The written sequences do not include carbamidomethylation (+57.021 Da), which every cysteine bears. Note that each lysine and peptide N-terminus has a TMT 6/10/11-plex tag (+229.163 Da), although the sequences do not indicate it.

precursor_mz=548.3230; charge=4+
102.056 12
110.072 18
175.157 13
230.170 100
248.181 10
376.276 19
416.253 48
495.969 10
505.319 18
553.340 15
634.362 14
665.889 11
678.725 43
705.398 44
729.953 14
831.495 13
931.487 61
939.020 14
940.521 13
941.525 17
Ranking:
* KEDAKPEAEEK 0.99
Mods: only the fixed ones | Molecular formula: C85[13C]16H168N18[15N]4O30 | Calculated mass: 2189.2715 Da | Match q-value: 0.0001 | Source protein: Non-histone chromosomal protein HMG-14A-like (hmgn1a, A0A0R4IWN8) | Protein's organism: Danio rerio | Residues the ladder does not order: K1-D3, A4-K5, P6-E7
Peak labels:
376.276,y1 +K
505.319,y2 +E
634.362,y3 +E
705.398,y4 +A
931.487,y6 +PE
831.495,b3 +KED
416.253,b3++
495.969,b7+++
102.056,imm. E
230.170,tag ion

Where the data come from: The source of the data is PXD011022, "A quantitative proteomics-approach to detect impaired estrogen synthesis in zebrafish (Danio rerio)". Sample species: Danio rerio. Experimental condition: material: liver; time: 21 days exposure. Digestion protease: trypsin. The data come from Q Exactive.